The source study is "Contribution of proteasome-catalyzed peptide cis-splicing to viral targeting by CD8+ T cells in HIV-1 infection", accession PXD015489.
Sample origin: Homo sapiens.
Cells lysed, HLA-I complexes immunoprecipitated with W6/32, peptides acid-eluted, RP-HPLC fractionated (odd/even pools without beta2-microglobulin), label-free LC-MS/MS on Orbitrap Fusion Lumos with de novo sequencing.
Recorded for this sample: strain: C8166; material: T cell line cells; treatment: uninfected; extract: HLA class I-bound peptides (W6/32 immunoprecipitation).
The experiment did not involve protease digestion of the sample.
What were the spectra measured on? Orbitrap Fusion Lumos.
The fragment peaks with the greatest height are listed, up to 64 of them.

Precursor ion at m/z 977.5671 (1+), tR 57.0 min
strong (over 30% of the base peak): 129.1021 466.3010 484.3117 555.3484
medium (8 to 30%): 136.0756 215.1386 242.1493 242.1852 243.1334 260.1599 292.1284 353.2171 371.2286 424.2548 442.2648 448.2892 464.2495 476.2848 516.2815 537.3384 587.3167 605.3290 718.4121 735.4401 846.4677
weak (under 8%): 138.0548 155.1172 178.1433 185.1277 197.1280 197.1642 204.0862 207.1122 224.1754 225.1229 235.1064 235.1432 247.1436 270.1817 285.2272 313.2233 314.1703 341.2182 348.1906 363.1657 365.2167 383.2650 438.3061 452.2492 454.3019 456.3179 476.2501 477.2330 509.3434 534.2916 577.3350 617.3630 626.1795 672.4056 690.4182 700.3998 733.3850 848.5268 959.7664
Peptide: ELKIAYQL
Match probability: 99%
Formula: C46H76N10O13
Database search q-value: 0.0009
Protein: Coatomer subunit beta' (COPB2, P35606)
Taxon: Homo sapiens
Order not fixed by the main ion series: none
Interpreted peaks: {"y2": 260.1599, "y6": 735.4401, "y7": 848.5268, "b2": 243.1334, "b3": 371.2286, "b4": 484.3117, "b5": 555.3484, "b6": 718.4121, "b7": 846.4677, "y2-H2O": 242.1493, "y4-H2O": 476.2501, "y4-NH3": 477.2330, "b4-H2O": 466.3010, "b5-H2O": 537.3384, "b6-H2O": 700.3998, "a2": 215.1386, "a4": 456.3179, "a6": 690.4182, "int. KIA": 313.2233, "int. IAY": 348.1906, "int. AYQ": 363.1657, "int. KIAY": 476.2848, "immonium Y": 136.0756}